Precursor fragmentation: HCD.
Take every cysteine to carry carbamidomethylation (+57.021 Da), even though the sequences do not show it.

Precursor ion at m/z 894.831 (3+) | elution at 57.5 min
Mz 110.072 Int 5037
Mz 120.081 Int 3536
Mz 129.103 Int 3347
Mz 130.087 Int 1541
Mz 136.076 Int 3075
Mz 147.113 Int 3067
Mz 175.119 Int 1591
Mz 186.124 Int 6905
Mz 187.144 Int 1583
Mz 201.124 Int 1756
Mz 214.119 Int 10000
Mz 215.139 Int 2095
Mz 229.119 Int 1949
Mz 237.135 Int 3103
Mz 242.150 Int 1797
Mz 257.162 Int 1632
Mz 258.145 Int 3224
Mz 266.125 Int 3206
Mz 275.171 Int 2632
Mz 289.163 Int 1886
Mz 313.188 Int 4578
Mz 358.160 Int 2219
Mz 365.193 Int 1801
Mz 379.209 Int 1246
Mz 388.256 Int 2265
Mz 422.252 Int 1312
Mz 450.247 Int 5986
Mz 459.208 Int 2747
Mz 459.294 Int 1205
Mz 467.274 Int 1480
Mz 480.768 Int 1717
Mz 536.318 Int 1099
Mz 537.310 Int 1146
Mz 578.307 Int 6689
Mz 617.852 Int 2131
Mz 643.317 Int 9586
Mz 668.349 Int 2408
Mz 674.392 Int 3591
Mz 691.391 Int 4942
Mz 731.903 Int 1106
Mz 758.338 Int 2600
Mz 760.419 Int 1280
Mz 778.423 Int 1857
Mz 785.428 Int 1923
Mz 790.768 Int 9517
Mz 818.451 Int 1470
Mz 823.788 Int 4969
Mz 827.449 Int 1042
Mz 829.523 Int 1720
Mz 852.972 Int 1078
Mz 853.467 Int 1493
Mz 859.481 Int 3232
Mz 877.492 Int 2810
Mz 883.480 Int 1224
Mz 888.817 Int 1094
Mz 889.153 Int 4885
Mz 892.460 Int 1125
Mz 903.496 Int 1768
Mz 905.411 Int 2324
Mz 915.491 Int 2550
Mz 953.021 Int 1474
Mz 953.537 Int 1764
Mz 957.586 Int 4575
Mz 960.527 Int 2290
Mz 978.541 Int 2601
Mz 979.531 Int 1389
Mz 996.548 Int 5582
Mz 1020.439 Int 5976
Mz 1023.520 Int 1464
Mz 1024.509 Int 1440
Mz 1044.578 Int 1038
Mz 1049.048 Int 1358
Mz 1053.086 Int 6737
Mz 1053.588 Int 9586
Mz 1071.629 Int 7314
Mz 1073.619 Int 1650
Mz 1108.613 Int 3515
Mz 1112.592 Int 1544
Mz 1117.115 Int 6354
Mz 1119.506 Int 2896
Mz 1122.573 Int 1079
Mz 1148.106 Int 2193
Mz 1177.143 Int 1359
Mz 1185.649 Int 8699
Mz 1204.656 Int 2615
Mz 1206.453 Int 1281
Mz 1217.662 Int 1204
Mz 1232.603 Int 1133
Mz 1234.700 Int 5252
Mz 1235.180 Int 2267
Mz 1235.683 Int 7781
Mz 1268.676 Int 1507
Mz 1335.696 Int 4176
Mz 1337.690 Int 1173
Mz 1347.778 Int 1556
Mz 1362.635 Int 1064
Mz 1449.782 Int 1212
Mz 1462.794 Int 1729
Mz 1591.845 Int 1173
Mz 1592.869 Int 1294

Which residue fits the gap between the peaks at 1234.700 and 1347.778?
Measured gap 113.078 versus residue mass 113.084: a match to leucine or isoleucine (L/I).

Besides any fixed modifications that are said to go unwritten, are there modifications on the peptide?
The answer is no.

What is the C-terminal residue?
That is glutamine (Q).

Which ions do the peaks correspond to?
{"110.072": "Imm-H", "136.076": "Imm-Y", "186.124": "a2", "187.144": "int(TL-28)", "201.124": "int(LS)", "214.119": "b2", "215.139": "int(TL)", "229.119": "int(DL)", "237.135": "int(VH)", "242.150": "y2-18", "266.125": "int(HQ)", "313.188": "b3", "358.160": "int(LED)", "365.193": "int(VHQ)", "379.209": "int(HQL)", "422.252": "a4", "450.247": "b4", "459.208": "int(TLED)", "480.768": "b9-18(2+)", "536.318": "y10(2+)", "537.310": "b10-18(2+)", "578.307": "b5", "617.852": "y11(2+)", "668.349": "b12(2+)", "674.392": "y12(2+)", "691.391": "b6", "731.903": "y13(2+)", "760.419": "b7-18", "778.423": "b7", "790.768": "y21(3+)", "823.788": "y22(3+)", "829.523": "y7", "852.972": "y15(2+)", "853.467": "y15(2+) iso1", "859.481": "b8-18", "877.492": "b8", "888.817": "precursor-18(3+)", "889.153": "precursor-17(3+)", "903.496": "y16(2+)", "953.021": "y17(2+)", "957.586": "y9", "960.527": "b9-18", "978.541": "b9", "996.548": "y18(2+)", "1044.578": "y19-17(2+)", "1053.086": "y19(2+)", "1053.588": "y19(2+) iso1", "1071.629": "y10", "1073.619": "b10-18", "1108.613": "y20-17(2+)", "1117.115": "y20(2+)", "1177.143": "y21-17(2+)", "1185.649": "y21(2+)", "1217.662": "y11-17", "1234.700": "y11", "1235.180": "y22(2+)", "1335.696": "b12", "1347.778": "y12", "1462.794": "y13", "1591.845": "y14"}

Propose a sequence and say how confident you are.
NVVHQLSVTLEDLYNGATRKLALQ, 0.90